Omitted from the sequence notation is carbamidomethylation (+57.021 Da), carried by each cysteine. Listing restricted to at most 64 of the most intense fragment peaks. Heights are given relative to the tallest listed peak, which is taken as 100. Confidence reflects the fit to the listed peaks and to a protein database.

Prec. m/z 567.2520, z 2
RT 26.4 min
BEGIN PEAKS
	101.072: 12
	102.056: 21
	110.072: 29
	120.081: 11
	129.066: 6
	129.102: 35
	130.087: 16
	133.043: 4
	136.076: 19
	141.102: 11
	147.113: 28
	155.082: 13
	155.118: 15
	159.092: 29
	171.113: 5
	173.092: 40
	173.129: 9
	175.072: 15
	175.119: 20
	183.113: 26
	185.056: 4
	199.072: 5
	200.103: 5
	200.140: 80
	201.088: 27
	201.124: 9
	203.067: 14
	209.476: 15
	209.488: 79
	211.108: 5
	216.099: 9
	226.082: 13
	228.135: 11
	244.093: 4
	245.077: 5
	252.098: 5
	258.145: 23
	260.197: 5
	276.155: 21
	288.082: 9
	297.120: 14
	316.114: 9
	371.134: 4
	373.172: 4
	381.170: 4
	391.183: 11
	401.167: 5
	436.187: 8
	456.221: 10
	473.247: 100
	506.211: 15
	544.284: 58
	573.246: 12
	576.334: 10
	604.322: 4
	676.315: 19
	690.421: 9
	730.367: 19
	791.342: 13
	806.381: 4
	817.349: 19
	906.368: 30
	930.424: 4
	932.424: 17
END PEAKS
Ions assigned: 102.056 -> Imm-E, 129.102 -> y1-H2O, 130.087 -> y1-NH3, 147.113 -> y1, 200.140 -> a2, 211.108 -> b2-NH3, 228.135 -> b2, 258.145 -> y2-H2O, 276.155 -> y2, 288.082 -> int DDG, 373.172 -> y3-H2O, 391.183 -> y3, 401.167 -> int LDDG, 506.211 -> y4, 676.315 -> y6, 791.342 -> y7, 906.368 -> y8
Best match: NLDDGIDDEK, confident, 99%
Modifications: none
Elemental formula: C45H72N12O22
Monoisotopic mass: 1132.4884 Da
Matched intensity: 31%
Cleavages seen: 7 of 9
Neutral mass: 1132.489 Da

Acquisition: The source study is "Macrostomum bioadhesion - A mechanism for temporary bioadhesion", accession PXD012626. The specimen is from Macrostomum lignano. Recorded for this sample: strain: DV1; material: tail tissue; extract: deglycosylated. The proteins had been digested by trypsin. MS instrument: Q Exactive | fragmentation: HCD.